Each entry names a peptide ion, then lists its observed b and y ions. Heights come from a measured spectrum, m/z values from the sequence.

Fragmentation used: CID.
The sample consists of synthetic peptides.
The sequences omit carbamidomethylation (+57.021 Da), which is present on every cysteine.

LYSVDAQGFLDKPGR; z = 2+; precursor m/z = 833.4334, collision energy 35
457.288, 100 y4
695.360, 82 y13++
889.489, 78 y8
1088.585, 63 y10
329.193, 49 y3
1203.612, 41 y11
1209.579, 33 b11
1017.548, 29 y9
685.399, 29 y6
572.315, 22 y5
777.378, 22 b7
544.796, 15 y10++
776.891, 15 y14++
1389.712, 14 y13
651.844, 14 y12++
1337.674, 13 b12
602.309, 11 y11++
578.282, 10 b5
445.248, 7 y8++
1302.680, 7 y12
277.155, 7 b2
364.187, 6 b3
981.468, 5 b9
1094.552, 5 b10
649.319, 3 b6
669.340, 3 b12++
463.255, 2 b4
509.277, 2 y9++
1434.726, 2 b13
746.378, 1 b14++
1491.748, 1 b14
416.737, 1 y7++
1552.775, 1 y14

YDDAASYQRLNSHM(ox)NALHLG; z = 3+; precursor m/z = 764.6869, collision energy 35
983.939, 100 b17++
878.931, 73 y15++
1052.469, 53 b18++
692.810, 50 b12++
1007.482, 41 y18++
914.353, 35 b8
914.450, 35 y16++
835.415, 28 y14++
1064.995, 19 y19++
753.883, 18 y13++
927.397, 18 b16++
536.199, 14 b5
555.261, 13 y10++
465.162, 13 b4
394.124, 13 b3
649.294, 13 b11++
623.231, 12 b6
326.182, 11 y3
624.346, 11 y6
498.240, 10 y9++
949.968, 9 y17++
908.441, 9 y8
834.857, 9 b14++
510.303, 8 y5
771.382, 8 y7
592.273, 8 b10++
439.266, 7 y4
279.098, 7 b2
995.473, 5 y9
1070.454, 5 b9
1109.516, 4 y10
786.294, 4 b7
1297.581, 4 b11
1183.538, 4 b10
386.195, 1 y7++
1384.613, 1 b12
1109.011, 1 b19++
1222.600, 1 y11
1669.823, 1 y14
1521.672, 1 b13

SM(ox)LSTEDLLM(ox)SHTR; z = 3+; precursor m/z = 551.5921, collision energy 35
709.851, 100 y12++
653.309, 35 y11++
235.075, 13 b2
609.793, 10 y10++
437.234, 8 y7++
348.159, 7 b3
647.293, 3 y5
500.258, 3 y4
780.308, 2 b7
435.191, 2 b4
494.748, 2 y8++
559.269, 1 y9++
380.692, 1 y6++
760.377, 1 y6
276.167, 1 y2
783.369, 1 y13++
536.238, 1 b5
413.226, 1 y3
893.392, 1 b8
873.461, 1 y7
988.488, 1 y8
739.829, 1 b13++
324.150, 1 y5++
665.281, 1 b6
175.119, 1 y1
1006.476, 1 b9
689.305, 1 b12++
250.632, 1 y4++
207.116, 1 y3++
1117.531, 1 y9

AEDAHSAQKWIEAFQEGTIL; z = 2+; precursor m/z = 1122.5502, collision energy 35
1237.596, 100 b11
921.426, 86 b16++
1584.744, 77 b14
1366.639, 67 b12
1437.676, 62 b13
810.338, 44 b8
949.937, 35 b17++
938.433, 34 b9
1712.803, 34 b15
964.997, 33 y17++
856.905, 28 b15++
660.356, 21 y6
1007.504, 19 y9
807.425, 16 y7
1434.763, 16 y12
682.279, 15 b7
611.242, 14 b6
524.210, 14 b5
1720.891, 13 y15
1306.668, 10 y11
878.462, 10 y8
1633.858, 8 y14
929.478, 7 y16++
532.298, 7 y5
1087.032, 7 y19++
719.341, 6 b13++
1562.821, 6 y13
1022.510, 6 y18++
1841.845, 5 b16
817.433, 4 y14++
1124.512, 3 b10
619.302, 2 b11++
387.151, 2 b4
1898.867, 2 b17
1857.949, 1 y16
403.255, 1 y4
316.114, 1 b3
346.234, 1 y3
1928.986, 1 y17

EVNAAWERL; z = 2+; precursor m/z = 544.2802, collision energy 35
603.325, 100 y4
674.362, 59 y5
417.246, 51 y3
859.442, 29 y7
478.733, 24 b8++
288.203, 17 y2
745.399, 15 y6
485.235, 15 b5
430.225, 11 y7++
414.198, 8 b4
671.315, 6 b6
229.118, 6 b2
343.161, 3 b3
800.357, 3 b7
956.458, 2 b8
373.203, 1 y6++
302.166, 1 y4++
958.510, 1 y8

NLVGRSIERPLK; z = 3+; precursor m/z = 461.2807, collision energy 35
577.854, 100 y10++
528.320, 24 y9++
228.134, 10 b2
618.365, 5 b11++
327.203, 5 b3
634.396, 5 y11++
513.296, 4 b9++
513.351, 4 y4
627.357, 3 b6
642.393, 3 y5
357.250, 1 y3
260.197, 1 y2
435.246, 1 b8++
257.179, 1 y4++
147.113, 1 y1
869.484, 1 b8
842.509, 1 y7
499.809, 1 y8++
540.325, 1 b5
378.242, 1 y6++
755.477, 1 y6
370.724, 1 b7++
321.700, 1 y5++
740.441, 1 b7

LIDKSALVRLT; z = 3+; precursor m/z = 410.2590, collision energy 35
501.801, 100 y9++
558.343, 21 y10++
488.319, 15 y4
227.175, 7 b2
628.366, 6 b6
301.205, 6 y5++
389.251, 6 y3
601.403, 4 y5
555.356, 4 b10++
371.229, 4 b7++
444.287, 2 y8++
741.451, 2 b7
759.472, 2 y7
498.814, 2 b9++
244.663, 2 y4++
314.687, 1 b6++
672.440, 1 y6
557.329, 1 b5
342.202, 1 b3
380.240, 1 y7++
336.724, 1 y6++
120.066, 1 y1
233.150, 1 y2
235.652, 1 b4++
470.297, 1 b4
279.168, 1 b5++
420.763, 1 b8++
996.620, 1 b9
195.129, 1 y3++

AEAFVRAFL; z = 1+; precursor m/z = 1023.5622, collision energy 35
823.482, 100 y7
674.362, 23 b6
892.468, 13 b8
745.399, 5 b7
419.193, 3 b4
605.377, 3 y5
752.445, 3 y6
506.309, 3 y4
518.261, 2 b5
952.525, 1 y8

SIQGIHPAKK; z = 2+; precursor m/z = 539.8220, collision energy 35
443.298, 100 y4
750.462, 86 y7
636.346, 71 b6
439.764, 59 y8++
932.531, 56 b9
580.357, 51 y5
878.521, 46 y8
499.287, 25 b5
496.306, 23 y9++
693.441, 20 y6
329.182, 18 b3
804.436, 16 b8
386.203, 16 b4
733.399, 14 b7
201.123, 14 b2
466.769, 11 b9++
367.203, 8 b7++
275.208, 6 y2
346.245, 5 y3
991.605, 2 y9
347.224, 2 y6++
375.735, 2 y7++

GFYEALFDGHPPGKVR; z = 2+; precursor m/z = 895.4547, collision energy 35
653.409, 100 y6
1137.500, 53 b10
847.490, 43 y8
1109.585, 33 y10
866.944, 13 y15++
828.393, 11 b7
962.517, 11 y9
681.324, 10 b6
790.468, 9 y7
647.357, 8 y12++
1222.669, 7 y11
556.357, 7 y5
1293.706, 5 y12
497.203, 5 b4
943.420, 5 b8
568.240, 4 b5
611.838, 4 y11++
1615.790, 4 b15
793.410, 3 y14++
711.878, 3 y13++
1234.553, 3 b11
1000.441, 3 b9
555.296, 3 y10++
459.304, 2 y4
569.254, 2 b10++
1331.605, 2 b12
666.306, 1 b12++
402.282, 1 y3
1388.627, 1 b13
1516.722, 1 b14
274.187, 1 y2
808.399, 1 b15++
1422.749, 1 y13
1585.812, 1 y14
424.248, 1 y8++
368.160, 1 b3

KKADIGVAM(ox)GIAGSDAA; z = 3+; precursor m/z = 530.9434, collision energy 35
751.388, 100 b16++
715.869, 23 b15++
550.810, 7 b11++
586.329, 6 b12++
658.356, 4 b14++
356.721, 4 b7++
465.758, 3 b9++
614.840, 2 b13++
491.210, 2 y6
494.268, 1 b10++
392.240, 1 b8++
879.388, 1 y10
731.864, 1 y16++
420.173, 1 y5
712.435, 1 b7
443.261, 1 b4
661.315, 1 y8
278.676, 1 b5++
161.092, 1 y2
613.367, 1 b6
808.351, 1 y9
556.345, 1 b5
604.294, 1 y7
783.472, 1 b8
276.119, 1 y3
363.151, 1 y4
328.234, 1 b3
257.197, 1 b2
307.187, 1 b6++
222.134, 1 b4++
930.508, 1 b9
1035.478, 1 y12
978.456, 1 y11
1100.613, 1 b11
1171.650, 1 b12